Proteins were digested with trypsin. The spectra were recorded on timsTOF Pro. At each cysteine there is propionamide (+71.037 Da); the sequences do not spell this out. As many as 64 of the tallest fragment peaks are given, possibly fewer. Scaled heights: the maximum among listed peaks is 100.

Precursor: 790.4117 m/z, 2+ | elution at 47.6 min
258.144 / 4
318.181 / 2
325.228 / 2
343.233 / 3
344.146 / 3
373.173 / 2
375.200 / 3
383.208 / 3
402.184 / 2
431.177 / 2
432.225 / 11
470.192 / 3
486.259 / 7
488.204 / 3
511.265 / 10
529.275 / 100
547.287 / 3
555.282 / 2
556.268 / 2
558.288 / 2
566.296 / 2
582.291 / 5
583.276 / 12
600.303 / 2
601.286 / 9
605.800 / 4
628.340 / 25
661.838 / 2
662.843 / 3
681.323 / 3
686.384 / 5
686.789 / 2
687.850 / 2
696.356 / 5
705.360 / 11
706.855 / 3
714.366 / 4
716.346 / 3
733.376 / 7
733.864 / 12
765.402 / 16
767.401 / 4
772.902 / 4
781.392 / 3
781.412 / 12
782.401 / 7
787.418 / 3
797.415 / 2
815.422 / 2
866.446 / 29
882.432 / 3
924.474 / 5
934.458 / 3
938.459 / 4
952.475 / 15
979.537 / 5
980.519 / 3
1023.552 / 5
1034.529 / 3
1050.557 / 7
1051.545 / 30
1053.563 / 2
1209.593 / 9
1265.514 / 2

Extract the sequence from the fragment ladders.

Since the precursor at m/z 790.4117 has charge 2+, its neutral mass is 1578.809 Da.

y series | from C-terminus | start H2O + H+ (19.018):
y ion 318.181: +299.163 = a mass that would fit L/I + W
y ion 375.200: +57.019 = G
y ion 432.225: +57.025 = G
y ion 529.275: +97.050 = P
y ion 628.340: +99.065 = V
y ion 765.402: +137.062 = H
y ion 866.446: +101.044 = T
y ion 979.537: +113.091 = L/I
y ion 1209.593: +230.056 = perhaps D + D
Step from the final y ion to the whole peptide (MH+): 370.22 = a gap, not read here

b series | from N-terminus | start H+ (1.007):
b ion 258.144: +257.137 = a mass that would fit E + K, or R + T
b ion 486.259: +228.115 = a mass that would fit D + L/I, or E + V
b ion 601.286: +115.027 = perhaps D
b ion 714.366: +113.080 = L/I
b ion 815.422: +101.056 = T
b ion 952.475: +137.053 = H
b ion 1051.545: +99.070 = V

From b 258.144, y 1209.593 and the neutral mass: 113.09 = L/I
From b 486.259, y 1209.593 and the neutral mass: 115.03 = D

From these steps alone: (257.137 Da)LD(115.027 Da)LTHVPGG(299.163 Da). L stands for leucine or isoleucine, which have the same mass.

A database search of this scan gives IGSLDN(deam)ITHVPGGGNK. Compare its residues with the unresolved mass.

IGS weighs 257.138, for the gap of 257.137.
N(deam) weighs 115.027, for the gap of 115.027.
GNK weighs 299.159, for the gap of 299.163.
Its calculated mass is 1578.800 Da, and the precursor gives 1578.809.

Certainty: 95%
Ion assignments: 529.275 [y6+], 1051.545 [b10+], 866.446 [y9+], 628.340 [y7+], 765.402 [y8+], 952.475 [b9+], 733.864 [y15++], 583.276 [b6-H2O+], 705.360 [y14++], 432.225 [y5+], 1209.593 [y12+], 601.286 [b6+], 486.259 [b5+], 1023.552 [a10+], 979.537 [y10+], 696.356 [b7-H2O+], 258.144 [b3+], 714.366 [b7+], 1034.529 [b10-NH3+], 344.146 [LDN(deam) internal], 781.392 [p-H2O++], 375.200 [y4+], 934.458 [b9-H2O+], 787.418 [a8+], 383.208 [y8++], 661.838 [y13++], 373.173 [GSLD internal], 797.415 [b8-H2O+], 431.177 [SLDN(deam) internal], 815.422 [b8+], 318.181 [y3+], 566.296 [b11-NH3++]